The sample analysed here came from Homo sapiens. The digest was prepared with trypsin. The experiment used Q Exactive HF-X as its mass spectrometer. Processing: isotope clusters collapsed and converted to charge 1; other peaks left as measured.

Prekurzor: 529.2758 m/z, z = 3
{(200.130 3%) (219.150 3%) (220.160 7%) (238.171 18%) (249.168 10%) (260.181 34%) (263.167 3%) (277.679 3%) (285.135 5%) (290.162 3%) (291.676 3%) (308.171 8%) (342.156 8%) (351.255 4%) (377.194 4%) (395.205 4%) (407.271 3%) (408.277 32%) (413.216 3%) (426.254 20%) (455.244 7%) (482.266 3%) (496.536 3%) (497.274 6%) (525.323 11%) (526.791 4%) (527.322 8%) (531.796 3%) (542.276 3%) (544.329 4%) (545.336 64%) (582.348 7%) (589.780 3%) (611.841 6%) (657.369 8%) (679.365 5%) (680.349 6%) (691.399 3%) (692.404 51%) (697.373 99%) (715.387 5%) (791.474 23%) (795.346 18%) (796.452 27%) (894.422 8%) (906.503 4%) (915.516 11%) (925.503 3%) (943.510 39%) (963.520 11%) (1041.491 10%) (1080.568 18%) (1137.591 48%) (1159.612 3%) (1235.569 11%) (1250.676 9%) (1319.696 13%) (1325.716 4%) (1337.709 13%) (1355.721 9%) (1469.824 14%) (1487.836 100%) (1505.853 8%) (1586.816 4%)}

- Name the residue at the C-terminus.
  Lysine (K).

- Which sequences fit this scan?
  R[Label:13C(6)]PPS[Phospho]VGDVFHGISK[Label:2H(4)]
Probability: 0.99
Competing matches: none

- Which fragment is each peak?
  220.160 -> y2-H2O, 238.171 -> y2, 260.181 -> b2, 263.167 -> b5-H3PO4(2+), 285.135 -> int. FH, 291.676 -> b6-H3PO4(2+), 308.171 -> int. HGI, 342.156 -> int. FHG, 351.255 -> y3, 395.205 -> int. HGIS, 408.277 -> y4, 426.254 -> b4-H3PO4, 455.244 -> int. FHGI, 482.266 -> y9(2+), 525.323 -> b5-H3PO4, 527.322 -> y5-H2O, 531.796 -> y10(2+), 545.336 -> y5, 582.348 -> b6-H3PO4, 589.780 -> b10(2+), 692.404 -> y6, 697.373 -> b7-H3PO4, 791.474 -> y7, 795.346 -> b7, 796.452 -> b8-H3PO4, 894.422 -> b8, 906.503 -> y8, 943.510 -> b9-H3PO4, 963.520 -> y9, 1041.491 -> b9, 1080.568 -> b10-H3PO4, 1137.591 -> b11-H3PO4, 1235.569 -> b11, 1250.676 -> b12-H3PO4, 1325.716 -> y13-H3PO4, 1337.709 -> b13-H3PO4

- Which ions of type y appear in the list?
  y2, y3, y4, y5, y6, y7, y8, y9 and y10.

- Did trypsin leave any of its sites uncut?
  No, none.